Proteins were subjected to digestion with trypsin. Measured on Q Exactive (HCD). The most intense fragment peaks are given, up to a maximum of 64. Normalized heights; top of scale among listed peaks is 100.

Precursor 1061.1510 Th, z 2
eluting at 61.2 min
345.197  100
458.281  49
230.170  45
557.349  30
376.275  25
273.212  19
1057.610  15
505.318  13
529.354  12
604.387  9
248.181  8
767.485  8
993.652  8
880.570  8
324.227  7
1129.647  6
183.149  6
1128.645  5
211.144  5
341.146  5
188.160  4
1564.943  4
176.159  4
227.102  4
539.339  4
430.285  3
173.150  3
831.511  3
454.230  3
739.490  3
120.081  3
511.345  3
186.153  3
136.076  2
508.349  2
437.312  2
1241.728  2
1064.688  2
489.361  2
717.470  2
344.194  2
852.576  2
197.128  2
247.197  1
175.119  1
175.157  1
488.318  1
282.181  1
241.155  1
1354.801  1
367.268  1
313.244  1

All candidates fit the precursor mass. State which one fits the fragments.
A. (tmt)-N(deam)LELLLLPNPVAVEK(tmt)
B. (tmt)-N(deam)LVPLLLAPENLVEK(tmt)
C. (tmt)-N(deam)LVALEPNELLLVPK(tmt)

(tmt)-N(deam)LVPLLLAPENLVEK(tmt), candidate B. Tally of matched b and y ions: 5 for A, 17 for B and 5 for C.

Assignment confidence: 0.99
Annotation: y1 = 376.275, y2 = 505.318, y3 = 604.387, y4 = 717.470, y5 = 831.511, y7 = 1057.610, y8 = 1128.645, y9 = 1241.728, y10 = 1354.801, y12 = 1564.943, b1 = 345.197, b2 = 458.281, b3 = 557.349, b5 = 767.485, b6 = 880.570, b7 = 993.652, b8 = 1064.688, b3-H2O = 539.339, a2 = 430.285, a3 = 529.354, a5 = 739.490, a6 = 852.576, PL-CO internal = 183.149, VP internal = 197.128, PL internal = 211.144, PE internal = 227.102, LAP internal = 282.181, PLL internal = 324.227, PEN internal = 341.146, PLLL internal = 437.312, PENL internal = 454.230, PLLLA internal = 508.349, whole tag = 230.170, y8 M+1 = 1129.647